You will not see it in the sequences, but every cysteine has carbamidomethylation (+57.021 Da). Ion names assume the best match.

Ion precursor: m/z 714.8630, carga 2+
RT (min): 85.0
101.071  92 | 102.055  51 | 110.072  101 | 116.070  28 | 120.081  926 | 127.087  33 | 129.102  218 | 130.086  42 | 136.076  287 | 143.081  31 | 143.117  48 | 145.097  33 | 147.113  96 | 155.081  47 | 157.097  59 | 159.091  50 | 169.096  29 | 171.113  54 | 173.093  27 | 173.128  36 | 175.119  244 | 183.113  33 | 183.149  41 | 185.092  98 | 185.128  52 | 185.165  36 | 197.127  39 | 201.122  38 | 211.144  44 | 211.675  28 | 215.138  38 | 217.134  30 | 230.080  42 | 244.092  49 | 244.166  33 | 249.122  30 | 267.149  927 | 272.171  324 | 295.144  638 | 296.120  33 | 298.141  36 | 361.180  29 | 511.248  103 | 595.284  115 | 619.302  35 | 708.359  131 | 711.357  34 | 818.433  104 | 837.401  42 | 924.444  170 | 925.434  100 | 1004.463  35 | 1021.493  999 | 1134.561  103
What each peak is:
mz,ion
102.055,imm. E
120.081,imm. F
136.076,imm. Y
157.097,internal-PS-CO
175.119,y1
183.149,internal-IP-CO
185.092,internal-PS
185.128,internal-LA
211.144,internal-IP
267.149,a2
295.144,b2
361.180,y3
511.248,y9++
595.284,y5
708.359,y6
837.401,y7
924.444,y8
1004.463,y9-NH3
1021.493,y9
1134.561,y10
Likeliest peptide: FFIPSELAYGER (confidence 0.99)
Formula: C68H97N15O19; Calculated monoisotopic mass: 1427.7085 Da; Error: +2.1 ppm; Intensity explained: 72%; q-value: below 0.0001; Stretches of unproven order: A8-Y9, G10-E11

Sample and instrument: enzyme=trypsin. Instrument: Q Exactive.